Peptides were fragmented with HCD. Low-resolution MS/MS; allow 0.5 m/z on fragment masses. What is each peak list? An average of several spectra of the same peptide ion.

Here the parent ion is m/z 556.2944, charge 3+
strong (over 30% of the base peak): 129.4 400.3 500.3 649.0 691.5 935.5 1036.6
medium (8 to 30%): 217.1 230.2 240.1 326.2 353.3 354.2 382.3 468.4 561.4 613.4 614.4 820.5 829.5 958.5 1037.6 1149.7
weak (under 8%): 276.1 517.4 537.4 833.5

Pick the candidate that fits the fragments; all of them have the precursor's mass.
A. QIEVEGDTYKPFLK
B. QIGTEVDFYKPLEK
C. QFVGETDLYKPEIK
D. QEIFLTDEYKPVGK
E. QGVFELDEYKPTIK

Best fit: D
Matched b and y ion counts: 1 for A, 3 for B, 3 for C, 8 for D and 2 for E.

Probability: 99%
Matched peaks:
- a2, 230.2
- b2-H2O, 240.1
- b3-H2O, 353.3
- y4-H2O, 382.3
- y4, 400.3
- y8^2+, 468.4
- b4-H2O, 500.3
- b9-H2O^2+, 561.4
- b5-H2O, 613.4
- y11^2+, 649.0
- y6, 691.5
- y7, 820.5
- b7-H2O, 829.5
- y8, 935.5
- b8-H2O, 958.5
- y9, 1036.6
- y9 isotope, 1037.6
- y10, 1149.7